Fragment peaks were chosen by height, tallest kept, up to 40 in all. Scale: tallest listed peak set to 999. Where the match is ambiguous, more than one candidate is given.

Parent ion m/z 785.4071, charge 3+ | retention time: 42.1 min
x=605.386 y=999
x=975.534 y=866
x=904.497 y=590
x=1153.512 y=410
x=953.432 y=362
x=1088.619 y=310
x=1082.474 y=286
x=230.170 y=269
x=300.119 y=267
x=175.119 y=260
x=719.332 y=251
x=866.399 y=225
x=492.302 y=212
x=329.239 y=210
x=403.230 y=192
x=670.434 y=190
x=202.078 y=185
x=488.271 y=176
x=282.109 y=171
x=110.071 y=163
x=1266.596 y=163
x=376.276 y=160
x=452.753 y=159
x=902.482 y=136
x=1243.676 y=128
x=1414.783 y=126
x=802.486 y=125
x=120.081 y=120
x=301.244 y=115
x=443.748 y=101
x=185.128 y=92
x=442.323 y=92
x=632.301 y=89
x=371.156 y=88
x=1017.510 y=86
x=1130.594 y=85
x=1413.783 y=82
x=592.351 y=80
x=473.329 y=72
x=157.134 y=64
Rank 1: (tmt)-VYLPSDAIIAESFSNDVER (high)
PTMs: a TMT 6/10/11-plex tag on the N-terminus | Molecular formula: C102[13C]4H165N24[15N]O35 | Monoisotopic mass: 2353.2004 Da | Explained intensity: 75% | Observed mass: 2353.199 Da | Order not fixed by the main ion series: P4-D6, N15-D16, V17-E18
Peak identities: 120.081 is imm. F | 157.134 is int AI-CO | 175.119 is y_1 | 185.128 is int AI | 230.170 is intact tag | 282.109 is int PSD-H2O | 300.119 is int PSD | 301.244 is a_1 | 329.239 is b_1 | 371.156 is int PSDA | 403.230 is y_3 | 492.302 is b_2 | 605.386 is b_3 | 632.301 is y_5 | 719.332 is y_6 | 866.399 is y_7 | 904.497 is b_6 | 953.432 is y_8 | 975.534 is b_7 | 1082.474 is y_9 | 1088.619 is b_8 | 1153.512 is y_10 | 1266.596 is y_11

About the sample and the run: The sample material stems from Chryseobacterium sp. P567. Conditions of this sample: strain: WX1; material: cells; time: 24 h; medium: doxycycline degradation medium. Digested with trypsin. Instrument used: Orbitrap Exploris 480. Fragmentation used: HCD.